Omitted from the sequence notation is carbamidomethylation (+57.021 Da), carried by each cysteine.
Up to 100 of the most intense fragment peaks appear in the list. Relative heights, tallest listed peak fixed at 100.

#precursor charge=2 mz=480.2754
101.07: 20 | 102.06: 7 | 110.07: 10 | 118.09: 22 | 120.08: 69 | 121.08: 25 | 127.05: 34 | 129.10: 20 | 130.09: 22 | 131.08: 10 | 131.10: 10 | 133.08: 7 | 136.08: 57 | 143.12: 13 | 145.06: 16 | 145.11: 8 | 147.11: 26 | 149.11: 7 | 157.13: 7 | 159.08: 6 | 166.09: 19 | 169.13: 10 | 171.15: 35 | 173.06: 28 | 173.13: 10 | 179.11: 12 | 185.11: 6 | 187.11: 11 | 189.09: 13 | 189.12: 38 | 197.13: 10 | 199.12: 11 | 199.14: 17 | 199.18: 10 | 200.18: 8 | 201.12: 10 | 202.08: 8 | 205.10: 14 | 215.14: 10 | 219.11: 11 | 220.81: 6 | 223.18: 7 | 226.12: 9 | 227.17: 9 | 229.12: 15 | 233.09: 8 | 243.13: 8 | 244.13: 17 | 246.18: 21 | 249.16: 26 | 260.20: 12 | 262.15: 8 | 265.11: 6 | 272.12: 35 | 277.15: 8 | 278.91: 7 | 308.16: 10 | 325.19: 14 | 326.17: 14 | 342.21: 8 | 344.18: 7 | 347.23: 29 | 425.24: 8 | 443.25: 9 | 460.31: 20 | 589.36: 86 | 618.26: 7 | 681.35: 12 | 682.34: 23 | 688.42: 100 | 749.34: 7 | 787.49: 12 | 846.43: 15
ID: GDVVEITVK (confident, 99%)
Chemical formula: C42H74N10O15
Calculated mass: 958.5335 Da
Mass error: +2.8 ppm
Explained intensity: 35%
Organism: Physcomitrium patens
Residues whose order the peaks leave open: G1-D2
Peak annotations:
| m/z | ion |
|---|---|
| 688.42 | y(6)+ |
| 589.36 | y(5)+ |
| 272.12 | b(3)+ |
| 347.23 | y(3)+ |
| 173.06 | b(2)+ |
| 147.11 | y(1)+ |
| 130.09 | y(1)-NH3+ |
| 246.18 | y(2)+ |
| 129.10 | y(1)-H2O+ |
| 460.31 | y(4)+ |
| 244.13 | a(3)+ |
| 145.06 | a(2)+ |
| 787.49 | y(7)+ |
| 443.25 | y(8)-NH3++ |
| 102.06 | E immonium |

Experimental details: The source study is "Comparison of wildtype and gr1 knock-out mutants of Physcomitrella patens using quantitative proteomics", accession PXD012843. Derived from Physcomitrium patens. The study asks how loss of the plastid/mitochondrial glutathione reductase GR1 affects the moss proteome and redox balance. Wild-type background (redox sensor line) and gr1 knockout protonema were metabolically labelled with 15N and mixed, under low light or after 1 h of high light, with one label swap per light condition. Experimental condition: material: protonema; treatment: low light; mixed genotypes: wild type background (plastid roGFP2 sensor line) and gr1 knockout. Proteolysis: trypsin. Mass spectrometer Q Exactive, fragmentation HCD.